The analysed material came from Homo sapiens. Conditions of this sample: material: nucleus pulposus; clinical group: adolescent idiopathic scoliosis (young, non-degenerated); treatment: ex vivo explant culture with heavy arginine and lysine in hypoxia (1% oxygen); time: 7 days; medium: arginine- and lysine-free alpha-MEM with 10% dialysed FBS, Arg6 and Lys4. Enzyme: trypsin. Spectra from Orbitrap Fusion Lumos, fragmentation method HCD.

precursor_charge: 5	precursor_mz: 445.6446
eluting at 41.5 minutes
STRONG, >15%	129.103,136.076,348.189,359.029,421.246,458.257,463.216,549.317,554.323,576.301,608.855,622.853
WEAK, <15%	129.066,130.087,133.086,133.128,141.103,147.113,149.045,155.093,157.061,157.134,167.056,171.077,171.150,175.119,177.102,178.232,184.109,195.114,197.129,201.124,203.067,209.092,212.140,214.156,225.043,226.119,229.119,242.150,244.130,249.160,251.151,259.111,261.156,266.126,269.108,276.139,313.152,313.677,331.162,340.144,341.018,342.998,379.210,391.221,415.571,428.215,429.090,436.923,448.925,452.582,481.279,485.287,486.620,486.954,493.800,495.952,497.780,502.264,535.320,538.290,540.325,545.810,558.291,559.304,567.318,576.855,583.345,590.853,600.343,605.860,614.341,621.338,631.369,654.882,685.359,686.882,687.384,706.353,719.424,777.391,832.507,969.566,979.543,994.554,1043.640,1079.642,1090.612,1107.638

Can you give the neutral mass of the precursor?
It comes to 2223.187 Da, via (m/z − 1.00728) × 5.

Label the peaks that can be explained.
147.113 (y1 +K); 261.156 (y2 +N); 348.189 (y3 +S); 463.216 (y4 +D); 576.301 (y5 +L); 276.139 (b2 +KM(ox)); 313.677 (b5²⁺ +PPR); 994.554 (b9); 497.780 (b9²⁺); 1107.638 (b10 +I); 554.323 (b10²⁺); 622.853 (b11²⁺ +H); 415.571 (b11³⁺); 686.882 (b12²⁺ +Q); 458.257 (b12³⁺); 495.952 (b13³⁺ +L); 129.103 (y1-H2O); 130.087 (y1-NH3); 244.130 (y2-NH3); 331.162 (y3-NH3); 558.291 (y5-H2O); 212.140 (b2-CH4SO); 259.111 (b2-NH3); 1043.640 (b10-CH4SO); 1090.612 (b10-NH3); 545.810 (b10-NH3²⁺); 614.341 (b11-NH3²⁺); 1079.642 (a10); 195.114 (int(PP)); 197.129 (int(VP)); 201.124 (int(LD-CO)); 203.067 (int(DS)); 214.156 (int(QL-CO)); 229.119 (int(LD)); 242.150 (int(QL)); 251.151 (int(IH)); 266.126 (int(HQ)); 379.210 (int(IHQ)); 136.076 (immonium Y); 687.384 (b12²⁺+i)

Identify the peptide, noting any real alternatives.
1) KM(ox)PPRVPTAIHQLYLDSNK 0.99

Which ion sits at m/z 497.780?
The ion observed at m/z 497.780 is b9²⁺. It represents the first 9 residues (KMPPRVPTA), charge 2+.

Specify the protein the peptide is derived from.
Prolargin (PRELP, P51888), residues 235 to 253.